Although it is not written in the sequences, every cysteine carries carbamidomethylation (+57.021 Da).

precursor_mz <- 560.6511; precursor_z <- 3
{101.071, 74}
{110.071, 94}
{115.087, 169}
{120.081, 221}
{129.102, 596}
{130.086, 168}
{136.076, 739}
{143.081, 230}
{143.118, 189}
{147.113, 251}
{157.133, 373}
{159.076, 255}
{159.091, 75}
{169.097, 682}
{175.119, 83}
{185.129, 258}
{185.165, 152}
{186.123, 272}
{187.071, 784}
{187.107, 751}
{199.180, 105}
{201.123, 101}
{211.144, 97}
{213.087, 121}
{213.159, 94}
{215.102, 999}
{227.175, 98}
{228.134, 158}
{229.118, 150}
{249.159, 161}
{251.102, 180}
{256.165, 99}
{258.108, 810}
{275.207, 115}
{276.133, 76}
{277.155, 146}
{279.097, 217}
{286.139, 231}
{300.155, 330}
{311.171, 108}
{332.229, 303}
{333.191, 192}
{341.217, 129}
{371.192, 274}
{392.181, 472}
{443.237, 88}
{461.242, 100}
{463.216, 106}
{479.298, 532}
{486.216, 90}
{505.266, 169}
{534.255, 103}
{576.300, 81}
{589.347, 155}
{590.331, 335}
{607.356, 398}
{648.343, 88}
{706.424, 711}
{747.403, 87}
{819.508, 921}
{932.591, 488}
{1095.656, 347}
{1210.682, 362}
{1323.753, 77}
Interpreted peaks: 101.071 is immonium Q, 115.087 is int(AA-28), 120.081 is immonium F, 129.102 is y1-18, 130.086 is y1-17, 136.076 is immonium Y, 143.081 is int(AA), 147.113 is y1, 157.133 is int(AL-28), 159.076 is int(DA-28), 185.129 is int(AL), 185.165 is int(LV-28), 186.123 is int(GK), 187.071 is int(DA), 187.107 is a2, 199.180 is int(LL-28), 201.123 is int(LD-28), 213.159 is int(LV), 215.102 is b2, 227.175 is int(LL), 228.134 is int(VQ), 229.118 is int(LD), 249.159 is int(YL-28), 251.102 is int(DY-28), 256.165 is int(AAL), 258.108 is int(DAA), 275.207 is y2, 276.133 is int(QF), 277.155 is int(YL), 279.097 is int(DY), 286.139 is b3, 300.155 is int(ALD), 332.229 is y3, 333.191 is int(FGK), 341.217 is int(LVQ), 371.192 is int(DAAL), 392.181 is int(LDY), 463.216 is int(ALDY), 479.298 is y4, 505.266 is int(LDYL), 590.331 is y5-17, 607.356 is y5, 706.424 is y6, 819.508 is y7, 932.591 is y8, 1095.656 is y9, 1210.682 is y10
Best hit: VDAALDYLLVQFGKK (0.99)
Molecular formula: C79H126N18O22; Theoretical neutral mass: 1678.9294 Da; Mass error: +1.2 ppm; Cleavages seen: 12 of 14; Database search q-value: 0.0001; Protein: Transaldolase (NCU02136, Q7SE40); Protein's organism: Neurospora crassa; Measured neutral mass: 1678.931 Da; Residues the ladder does not order: V1-D2, A4-L5

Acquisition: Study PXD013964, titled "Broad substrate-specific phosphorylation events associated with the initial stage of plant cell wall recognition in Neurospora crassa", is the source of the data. The specimen is from Neurospora crassa. Conditions of this sample: strain: FGSC 2489; genotype: wild type; medium: Vogel's salts, pre-grown on 2% sucrose; treatment: glucomannodextrins; dose: 2 mM; time: 2 minute. Peptides were generated by digestion with trypsin. Source instrument: Q Exactive.